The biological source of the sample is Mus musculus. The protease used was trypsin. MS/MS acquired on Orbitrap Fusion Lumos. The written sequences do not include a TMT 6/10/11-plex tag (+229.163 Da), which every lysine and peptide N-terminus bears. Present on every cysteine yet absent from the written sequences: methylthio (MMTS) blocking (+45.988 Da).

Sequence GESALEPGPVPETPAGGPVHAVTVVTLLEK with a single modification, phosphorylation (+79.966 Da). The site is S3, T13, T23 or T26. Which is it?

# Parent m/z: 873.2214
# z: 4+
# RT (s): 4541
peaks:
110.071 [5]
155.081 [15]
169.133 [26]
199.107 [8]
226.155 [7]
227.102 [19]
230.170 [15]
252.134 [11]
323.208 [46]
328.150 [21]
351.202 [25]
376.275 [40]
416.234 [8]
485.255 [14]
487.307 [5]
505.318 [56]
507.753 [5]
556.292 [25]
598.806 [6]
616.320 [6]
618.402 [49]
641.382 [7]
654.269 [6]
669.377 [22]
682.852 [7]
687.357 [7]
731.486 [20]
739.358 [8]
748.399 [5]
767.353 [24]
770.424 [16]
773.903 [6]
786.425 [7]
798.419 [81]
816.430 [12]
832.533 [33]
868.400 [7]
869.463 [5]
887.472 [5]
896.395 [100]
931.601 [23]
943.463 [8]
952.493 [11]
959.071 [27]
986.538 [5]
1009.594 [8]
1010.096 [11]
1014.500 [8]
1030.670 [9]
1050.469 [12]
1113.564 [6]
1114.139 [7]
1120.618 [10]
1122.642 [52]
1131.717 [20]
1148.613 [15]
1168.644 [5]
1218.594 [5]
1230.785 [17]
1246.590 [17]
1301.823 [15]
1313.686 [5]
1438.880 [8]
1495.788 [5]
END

The site that agrees with b(5) at 767.353, b(6) at 896.395 and y(20)^2+ at 1122.642 is S3 and not T13. Ion evidence (b(6) at 896.395, y(17)^2+ at 959.071 and y(20)^2+ at 1122.642) fits S3, not T23. Take y(5) at 832.533, b(6) at 896.395 and y(20)^2+ at 1122.642: this evidence fits S3 and not T26. The peptide is GES[+79.9663]ALEPGPVPETPAGGPVHAVTVVTLLEK; the site is S3.

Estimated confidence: 0.99
Identified fragments:
110.071: imm H
155.081: int. PG
199.107: int. TP
227.102: int. EP
230.170: intact tag
252.134: int. PGP
328.150: int. PET
351.202: int. PGPV
376.275: y(1)
416.234: b(2)
485.255: b(3)-H3PO4
487.307: y(2)-H2O
505.318: y(2)
556.292: b(4)-H3PO4
618.402: y(3)
654.269: b(4)
669.377: b(5)-H3PO4
731.486: y(4)
739.358: a(5)
767.353: b(5)
798.419: b(6)-H3PO4
832.533: y(5)
868.400: a(6)
896.395: b(6)
931.601: y(6)
952.493: b(8)-H3PO4
959.071: y(17)^2+
1009.594: y(18)^2+
1010.096: y(18)^2+ iso1
1030.670: y(7)
1050.469: b(8)
1114.139: y(20)-NH3^2+
1122.642: y(20)^2+
1131.717: y(8)
1148.613: b(10)-H3PO4
1218.594: a(10)
1230.785: y(9)
1246.590: b(10)
1301.823: y(10)
1438.880: y(11)